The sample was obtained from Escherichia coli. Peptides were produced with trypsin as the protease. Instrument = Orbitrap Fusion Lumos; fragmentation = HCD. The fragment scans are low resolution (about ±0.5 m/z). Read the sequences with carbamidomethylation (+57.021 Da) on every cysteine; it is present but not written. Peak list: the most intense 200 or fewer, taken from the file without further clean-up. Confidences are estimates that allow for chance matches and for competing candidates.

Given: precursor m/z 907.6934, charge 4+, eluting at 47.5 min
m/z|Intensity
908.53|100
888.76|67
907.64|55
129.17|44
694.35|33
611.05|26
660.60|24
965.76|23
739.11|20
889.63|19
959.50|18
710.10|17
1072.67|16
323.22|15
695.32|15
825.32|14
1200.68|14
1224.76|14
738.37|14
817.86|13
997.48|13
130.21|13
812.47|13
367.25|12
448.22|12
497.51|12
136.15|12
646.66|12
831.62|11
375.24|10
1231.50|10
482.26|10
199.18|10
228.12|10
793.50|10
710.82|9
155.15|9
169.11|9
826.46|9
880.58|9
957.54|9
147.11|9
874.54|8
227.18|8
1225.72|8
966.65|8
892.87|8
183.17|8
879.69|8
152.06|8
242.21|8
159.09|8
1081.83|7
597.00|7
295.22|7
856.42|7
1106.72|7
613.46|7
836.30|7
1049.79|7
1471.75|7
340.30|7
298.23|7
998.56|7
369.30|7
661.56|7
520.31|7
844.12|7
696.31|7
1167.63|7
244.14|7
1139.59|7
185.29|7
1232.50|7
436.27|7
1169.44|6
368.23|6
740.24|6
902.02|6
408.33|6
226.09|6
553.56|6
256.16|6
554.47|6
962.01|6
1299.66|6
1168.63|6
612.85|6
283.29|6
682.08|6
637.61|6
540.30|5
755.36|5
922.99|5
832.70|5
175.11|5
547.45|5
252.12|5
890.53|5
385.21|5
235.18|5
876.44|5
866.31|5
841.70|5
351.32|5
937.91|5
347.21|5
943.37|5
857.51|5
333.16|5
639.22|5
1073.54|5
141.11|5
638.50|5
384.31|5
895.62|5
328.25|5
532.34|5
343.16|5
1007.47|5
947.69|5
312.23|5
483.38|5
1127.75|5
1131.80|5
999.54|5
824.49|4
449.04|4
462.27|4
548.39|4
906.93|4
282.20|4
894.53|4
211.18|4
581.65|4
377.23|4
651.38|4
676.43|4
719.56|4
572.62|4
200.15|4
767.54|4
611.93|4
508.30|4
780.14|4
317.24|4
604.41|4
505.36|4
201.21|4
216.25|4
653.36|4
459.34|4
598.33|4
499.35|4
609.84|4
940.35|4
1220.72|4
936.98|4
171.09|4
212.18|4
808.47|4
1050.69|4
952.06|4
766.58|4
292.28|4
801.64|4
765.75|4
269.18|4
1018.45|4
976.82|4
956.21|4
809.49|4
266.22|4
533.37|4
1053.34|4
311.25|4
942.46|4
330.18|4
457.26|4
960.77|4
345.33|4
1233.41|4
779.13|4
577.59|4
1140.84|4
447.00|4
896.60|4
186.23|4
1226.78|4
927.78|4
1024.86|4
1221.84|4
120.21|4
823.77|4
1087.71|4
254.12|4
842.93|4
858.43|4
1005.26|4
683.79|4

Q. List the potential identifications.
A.
* IIAVGHQHHLNVVGWNPGPALSVSM[Oxidation]GDMPDDGYK: 0.98

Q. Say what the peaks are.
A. 147.11: y1, 367.25: y3, 482.26: y4, 694.35: y6, 825.32: y7, 940.35: y8, 997.48: y9, 1231.50: y11, 227.18: b2, 298.23: b3, 719.56: b7, 856.42: b8, 497.51: b9(2+), 1106.72: b10, 1220.72: b11, 611.05: b11(2+), 660.60: b12(2+), 710.10: b13(2+), 831.62: b15(2+), 888.76: b16(2+), 965.76: b18(2+), 129.17: y1-H2O, 436.27: b5-H2O, 199.18: a2 or b4(2+), 136.15: Imm-Y, 159.09: Imm-W, 695.32: y6 isotope, 826.46: y7 isotope, 857.51: b8 isotope, 998.56: y9 isotope, 1221.84: b11 isotope, 1232.50: y11 isotope